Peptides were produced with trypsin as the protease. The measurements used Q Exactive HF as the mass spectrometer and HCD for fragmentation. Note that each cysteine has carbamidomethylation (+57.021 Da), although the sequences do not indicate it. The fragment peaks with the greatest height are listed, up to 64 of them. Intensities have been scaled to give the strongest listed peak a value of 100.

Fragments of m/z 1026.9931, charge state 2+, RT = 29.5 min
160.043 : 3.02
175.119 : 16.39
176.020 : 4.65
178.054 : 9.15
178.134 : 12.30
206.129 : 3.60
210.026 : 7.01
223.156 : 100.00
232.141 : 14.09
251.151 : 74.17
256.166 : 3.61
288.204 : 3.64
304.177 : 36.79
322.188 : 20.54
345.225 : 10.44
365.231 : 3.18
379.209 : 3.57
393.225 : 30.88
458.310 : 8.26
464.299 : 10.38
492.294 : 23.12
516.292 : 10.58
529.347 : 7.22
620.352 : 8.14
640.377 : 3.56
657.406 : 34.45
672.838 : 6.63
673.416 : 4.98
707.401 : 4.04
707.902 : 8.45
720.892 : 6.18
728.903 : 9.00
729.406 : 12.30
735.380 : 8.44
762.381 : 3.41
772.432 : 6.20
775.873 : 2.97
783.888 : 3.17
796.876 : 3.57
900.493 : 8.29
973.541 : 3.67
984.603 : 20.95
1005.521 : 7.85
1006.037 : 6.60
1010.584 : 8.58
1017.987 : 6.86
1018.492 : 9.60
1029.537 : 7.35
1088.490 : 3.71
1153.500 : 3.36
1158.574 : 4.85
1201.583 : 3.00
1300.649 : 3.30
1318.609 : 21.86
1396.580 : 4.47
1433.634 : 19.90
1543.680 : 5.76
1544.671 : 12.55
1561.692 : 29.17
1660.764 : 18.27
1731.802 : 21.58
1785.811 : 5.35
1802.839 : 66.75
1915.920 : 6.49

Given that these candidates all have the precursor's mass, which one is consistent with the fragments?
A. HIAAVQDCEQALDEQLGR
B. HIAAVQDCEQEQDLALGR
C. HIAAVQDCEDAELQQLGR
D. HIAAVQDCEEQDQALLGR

The peptide is HIAAVQDCEEQDQALLGR (D). Matched ions (b and y): 18 for A, 20 for B, 18 for C and 25 for D.

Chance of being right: 99%
Fragment assignments: y1 (175.119) | a2 (223.156) | y2 (232.141) | b2 (251.151) | internal-IAA (256.166) | b3-18 (304.177) | b3 (322.188) | y3 (345.225) | a4 (365.231) | b4 (393.225) | y4 (458.310) | a5 (464.299) | b5 (492.294) | y5 (529.347) | b6 (620.352) | y6-17 (640.377) | y6 (657.406) | b7 (735.380) | y7 (772.432) | y8 (900.493) | precursor-18(2+) (1017.987) | precursor-18(2+) M+1 (1018.492) | y9 (1029.537) | b10 (1153.500) | y10 (1158.574) | y11 (1318.609) | b12 (1396.580) | y12 (1433.634) | y13-18 (1543.680) | y13-17 (1544.671) | y13 (1561.692) | y14 (1660.764) | y15 (1731.802) | y16-17 (1785.811) | y16 (1802.839) | y17 (1915.920)